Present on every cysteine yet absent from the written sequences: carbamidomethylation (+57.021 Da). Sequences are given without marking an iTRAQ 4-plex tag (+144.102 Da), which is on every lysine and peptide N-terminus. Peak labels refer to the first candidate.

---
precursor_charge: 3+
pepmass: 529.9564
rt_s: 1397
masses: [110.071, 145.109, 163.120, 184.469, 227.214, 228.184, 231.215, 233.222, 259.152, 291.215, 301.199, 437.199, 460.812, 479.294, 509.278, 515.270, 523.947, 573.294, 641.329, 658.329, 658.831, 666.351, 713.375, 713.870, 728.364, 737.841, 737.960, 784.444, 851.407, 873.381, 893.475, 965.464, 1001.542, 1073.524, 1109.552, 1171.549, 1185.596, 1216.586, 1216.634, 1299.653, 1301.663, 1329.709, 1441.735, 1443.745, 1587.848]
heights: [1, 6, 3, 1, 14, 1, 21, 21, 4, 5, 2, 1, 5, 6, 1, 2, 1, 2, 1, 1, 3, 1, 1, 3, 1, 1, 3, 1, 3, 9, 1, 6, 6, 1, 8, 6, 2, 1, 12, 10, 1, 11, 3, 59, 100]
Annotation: 145.11 cleaved tag; 259.15 b1; 291.22 y1; 437.20 y6++; 479.29 y3; 523.95 precursor-H2O+++; 573.29 y7++; 873.38 y6; 1109.55 b7; 1216.63 y8; 1329.71 y9; 1587.85 precursor
Peptide candidates:
1) NIAKPCDTSK with a sodium ion in place of a proton (+21.982 Da); the site is not settled: very likely

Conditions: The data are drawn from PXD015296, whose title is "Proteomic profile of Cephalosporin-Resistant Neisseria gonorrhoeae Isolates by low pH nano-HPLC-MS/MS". This sample is of Neisseria gonorrhoeae origin. Cells grown 20 h on GC agar, lysed in urea/SDS with sonication, reduced, alkylated, acetone-precipitated, trypsin-digested, iTRAQ 4plex labelled and pooled; high-pH RP fractionation into 12 fractions; nano-LC C18 on Q Exactive. Conditions of this sample: material: cells; medium: GC agar; time: 20 h growth; extract: whole-cell lysate, tryptic peptides; itraq channels: reference strain ATCC 49226 (114) and three cephalosporin-resistant clinical isolates (115, 116, 117). For digestion, trypsin was used. The instrument used was Q Exactive.